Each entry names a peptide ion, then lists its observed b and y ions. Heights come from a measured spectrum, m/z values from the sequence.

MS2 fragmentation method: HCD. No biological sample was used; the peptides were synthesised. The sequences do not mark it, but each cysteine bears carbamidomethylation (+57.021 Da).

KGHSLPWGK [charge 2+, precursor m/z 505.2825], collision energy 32
(147.113,76) y1
(186.124,29) b2
(204.134,71) y2
(310.679,6) b6^2+
(323.183,15) b3
(390.214,18) y3
(403.719,18) b7^2+
(410.215,6) b4
(412.724,68) y7^2+
(432.230,15) b8^2+
(441.235,24) y8^2+
(487.266,100) y4
(523.299,32) b5
(600.350,15) y5
(620.352,9) b6
(687.382,47) y6
(806.431,26) b7
(824.441,15) y7
(863.452,24) b8
(881.463,44) y8

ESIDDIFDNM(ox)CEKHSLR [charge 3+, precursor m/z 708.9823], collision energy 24
(175.119,3) y1
(217.082,7) b2
(330.166,1) b3
(375.235,3) y3
(445.193,1) b4
(512.294,3) y4
(538.752,1) y8^2+
(560.220,3) b5
(595.774,12) y9^2+
(653.287,26) y10^2+
(726.822,100) y11^2+
(783.364,26) y12^2+
(840.877,30) y13^2+
(898.391,62) y14^2+
(954.933,18) y15^2+
(998.449,4) y16^2+

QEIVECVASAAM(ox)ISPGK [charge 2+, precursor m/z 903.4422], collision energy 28
(147.113,6) y1
(204.134,7) y2
(258.108,71) b2
(301.187,94) y3
(371.193,79) b3
(388.219,70) y4
(470.261,25) b4
(501.303,13) y5
(599.304,16) b5
(604.294,3) y12^2+
(648.339,18) y6
(719.376,26) y7
(759.334,10) b6
(790.413,27) y8
(858.403,13) b7
(877.445,64) y9
(929.440,7) b8
(948.482,100) y10
(1016.472,3) b9
(1047.550,36) y11
(1158.546,3) b11
(1207.581,62) y12
(1336.624,61) y13
(1435.692,35) y14
(1548.776,10) y15

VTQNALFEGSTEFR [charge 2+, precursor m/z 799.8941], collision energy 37
(175.119,24) y1
(201.123,8) b2
(322.187,43) y2
(329.182,2) b3
(443.225,4) b4
(451.230,5) y3
(514.262,11) b5
(552.278,6) y4
(639.310,9) y5
(696.331,64) y6
(825.374,49) y7
(972.442,100) y8
(1085.526,63) y9
(1156.563,31) y10
(1270.606,36) y11
(1398.665,6) y12
(1499.713,2) y13

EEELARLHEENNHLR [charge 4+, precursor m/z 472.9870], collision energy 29
(175.119,17) y1
(213.135,14) y3^2+
(259.092,7) b2
(270.156,3) y4^2+
(288.203,24) y2
(327.178,5) y5^2+
(350.169,7) y8^3+
(387.863,3) y9^3+
(391.699,5) y6^2+
(425.262,12) y3
(439.897,19) y10^3+
(456.220,19) y7^2+
(463.576,100) y11^3+
(489.754,3) b8^2+
(501.271,81) y12^3+
(524.750,16) y8^2+
(539.305,9) y4
(544.285,67) y13^3+
(581.292,24) y9^2+
(587.299,12) y14^3+
(653.348,16) y5
(659.342,5) y10^2+
(694.861,12) y11^2+
(751.403,5) y12^2+
(782.390,9) y6
(911.433,7) y7

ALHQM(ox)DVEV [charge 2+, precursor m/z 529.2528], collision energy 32
(118.086,45) y1
(185.128,3) b2
(247.129,6) y2
(299.144,6) b5^2+
(322.187,18) b3
(356.658,51) b6^2+
(406.192,5) b7^2+
(450.246,21) b4
(597.281,17) b5
(712.308,100) b6
(811.377,55) b7
(940.419,35) b8

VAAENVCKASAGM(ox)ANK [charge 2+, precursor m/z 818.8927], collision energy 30
(147.113,11) y1
(171.113,48) b2
(242.150,42) b3
(261.156,39) y2
(332.193,21) y3
(485.235,63) b5
(536.250,15) y5
(584.304,45) b6
(633.800,60) y12^2+
(694.319,56) y7
(698.321,47) y13^2+
(733.840,88) y14^2+
(744.334,14) b7
(765.356,57) y8
(769.359,61) y15^2+
(893.451,45) y9
(943.467,21) b9
(1053.482,100) y10
(1101.536,14) b11
(1152.550,22) y11

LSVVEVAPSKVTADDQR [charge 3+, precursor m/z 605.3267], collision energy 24
(201.123,20) b2
(300.192,11) b3
(303.178,15) y2
(353.162,1) y6^2+
(399.260,9) b4
(418.204,1) y3
(528.303,6) b5
(533.231,5) y4
(555.332,1) b11^2+
(558.786,30) y10^2+
(594.304,39) y11^2+
(604.269,9) y5
(627.371,5) b6
(643.839,43) y12^2+
(698.408,3) b7
(705.316,9) y6
(708.360,100) y13^2+
(757.894,88) y14^2+
(804.385,3) y7
(807.428,54) y15^2+
(850.944,41) y16^2+
(1109.656,1) b11
(1116.564,5) y10

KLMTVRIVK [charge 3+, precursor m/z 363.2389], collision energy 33
(147.113,23) y1
(242.186,2) b2
(246.181,6) y2
(358.245,7) y6^2+
(359.265,2) y3
(365.226,12) b6^2+
(421.768,1) b7^2+
(423.765,13) y7^2+
(471.302,2) b8^2+
(480.307,6) y8^2+
(515.366,9) y4
(573.343,10) b5
(614.435,21) y5
(715.482,100) y6
(729.444,2) b6
(846.523,45) y7

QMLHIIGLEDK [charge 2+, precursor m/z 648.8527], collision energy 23
(260.106,50) b2
(262.140,100) y2
(519.303,50) y9^2+
(561.288,100) y5
(674.372,100) y6
(787.456,100) y7
(924.515,100) y8
(1037.599,100) y9

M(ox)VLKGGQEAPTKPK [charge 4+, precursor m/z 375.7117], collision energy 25
(147.113,7) y1
(244.166,41) y2
(247.111,6) b2
(285.684,44) y5^2+
(321.203,12) y6^2+
(365.699,3) b7^2+
(372.261,12) y3
(380.884,5) y11^3+
(385.724,2) y7^2+
(418.579,20) y12^3+
(430.221,6) b8^2+
(451.601,3) y13^3+
(465.739,2) b9^2+
(473.308,21) y4
(506.775,12) y10^2+
(570.361,100) y5
(570.822,4) y11^2+
(627.364,3) y12^2+
(641.398,7) y6
(677.363,1) b13^2+
(730.392,3) b7
(770.441,3) y7